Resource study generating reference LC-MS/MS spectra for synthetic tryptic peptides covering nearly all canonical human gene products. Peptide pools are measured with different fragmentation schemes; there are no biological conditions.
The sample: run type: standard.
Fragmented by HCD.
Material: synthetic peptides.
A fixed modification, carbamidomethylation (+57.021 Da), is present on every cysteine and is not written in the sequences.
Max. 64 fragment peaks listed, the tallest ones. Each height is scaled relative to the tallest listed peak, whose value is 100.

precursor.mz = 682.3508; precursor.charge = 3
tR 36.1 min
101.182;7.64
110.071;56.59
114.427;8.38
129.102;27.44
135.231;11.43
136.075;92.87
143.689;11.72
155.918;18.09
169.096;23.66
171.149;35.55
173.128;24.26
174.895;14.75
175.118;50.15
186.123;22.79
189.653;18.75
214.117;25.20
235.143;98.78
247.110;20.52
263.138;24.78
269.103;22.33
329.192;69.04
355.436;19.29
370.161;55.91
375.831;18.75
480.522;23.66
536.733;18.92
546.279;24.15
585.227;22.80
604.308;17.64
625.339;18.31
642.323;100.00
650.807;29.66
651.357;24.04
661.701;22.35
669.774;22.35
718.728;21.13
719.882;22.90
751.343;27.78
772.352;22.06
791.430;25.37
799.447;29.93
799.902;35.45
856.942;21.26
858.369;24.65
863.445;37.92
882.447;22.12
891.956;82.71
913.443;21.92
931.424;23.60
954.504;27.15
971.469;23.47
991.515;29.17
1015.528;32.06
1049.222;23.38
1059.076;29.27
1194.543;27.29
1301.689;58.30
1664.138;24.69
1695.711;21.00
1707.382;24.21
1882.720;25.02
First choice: YVAICHPLHYSTIMALR
Match probability: 99%
Also possible: n/a
Mods: only the fixed ones
Formula: C93H145N25O23S2
Precursor error: -4.0 ppm
Explained intensity: 33%
Bond coverage: 8 of 16
Measured neutral mass: 2044.031 Da
Order taken from the database: Y1-V2, A3-I4, P7-L8, S11-L16
Assigned peaks: y1 at 175.12, y7 at 791.43, y11 at 1301.69, y11++ at 651.36, y12++ at 719.88, y13++ at 799.90, y15++ at 891.96, b2 at 263.14, b8 at 954.50, b9++ at 546.28, a2 at 235.14, immonium H at 110.07, immonium Y at 136.08